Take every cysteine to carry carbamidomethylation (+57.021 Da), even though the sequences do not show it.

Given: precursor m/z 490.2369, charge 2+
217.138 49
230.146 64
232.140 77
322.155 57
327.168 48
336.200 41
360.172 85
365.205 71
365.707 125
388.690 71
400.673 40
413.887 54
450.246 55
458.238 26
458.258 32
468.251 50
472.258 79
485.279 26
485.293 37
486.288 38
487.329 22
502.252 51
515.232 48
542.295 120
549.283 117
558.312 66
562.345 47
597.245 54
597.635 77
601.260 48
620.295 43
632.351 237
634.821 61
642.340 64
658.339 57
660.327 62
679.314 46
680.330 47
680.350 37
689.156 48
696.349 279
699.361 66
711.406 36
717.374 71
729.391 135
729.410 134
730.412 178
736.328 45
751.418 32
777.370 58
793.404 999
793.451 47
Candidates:
  GEPFNLM[+15.9949]R (99%)
Mods: oxidation on M7
Precursor mass error: -0.1 ppm
Measured neutral mass: 978.459 Da
Fragment assignments:
322.155	y2
388.690	y6-NH3++
458.238	parent-CH4SO++
472.258	PFNL internal
549.283	y4
632.351	y5-CH4SO
679.314	y5-NH3
696.349	y5
793.404	y6

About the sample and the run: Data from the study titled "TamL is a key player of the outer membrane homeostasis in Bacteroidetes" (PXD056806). Taxon: Flavobacterium johnsoniae. Recorded for this sample: medium: CYE medium. Protease used: trypsin. Instrument = timsTOF Pro.